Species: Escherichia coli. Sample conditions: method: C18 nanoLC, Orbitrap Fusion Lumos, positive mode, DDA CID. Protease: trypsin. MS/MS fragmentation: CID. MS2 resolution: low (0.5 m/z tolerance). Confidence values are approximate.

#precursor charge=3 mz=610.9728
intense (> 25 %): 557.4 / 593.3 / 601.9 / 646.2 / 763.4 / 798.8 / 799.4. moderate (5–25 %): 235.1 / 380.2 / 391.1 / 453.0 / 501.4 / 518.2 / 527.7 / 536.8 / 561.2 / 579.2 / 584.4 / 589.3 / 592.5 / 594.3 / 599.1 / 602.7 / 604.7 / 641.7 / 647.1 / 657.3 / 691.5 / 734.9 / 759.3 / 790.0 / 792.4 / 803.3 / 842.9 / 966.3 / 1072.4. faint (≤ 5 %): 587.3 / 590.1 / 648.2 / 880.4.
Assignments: 518.2: y5, 589.3: y6 +A, 646.2: y7 +G, 759.3: y8 +I, 380.2: y8++, 592.5: y12++, 641.7: y13++ +V, 691.5: y14++ +V, 734.9: y15++ +S, 763.4: y16++ +G, 798.8: y17++ +A, 880.4: y18++ +M(+31.99), 587.3: y18+++, 235.1: b2 +AM(+31.99), 1072.4: b11, 536.8: b11++, 593.3: b12++ +I, 657.3: b14++ +GA, 792.4: b17++ +GNV, 842.9: b18++ +T, 790.0: y17-H2O++, 527.7: b11-H2O++, 584.4: b12-H2O++, 590.1: y6 13C, 647.1: y7 13C
Interpretation: AM(+31.99)AGSVVHTGEIGAGNVTK
Estimated confidence: good
Other contenders: n/a
Formula: C75H127N23O28S
Share of listed intensity explained: 64%
Cleavages seen: 13 of 18
Source protein: 2-hydroxy-3-oxopropionate reductase (garR, P0ABQ2)
Species: Escherichia coli
Precursor neutral mass: 1829.897 Da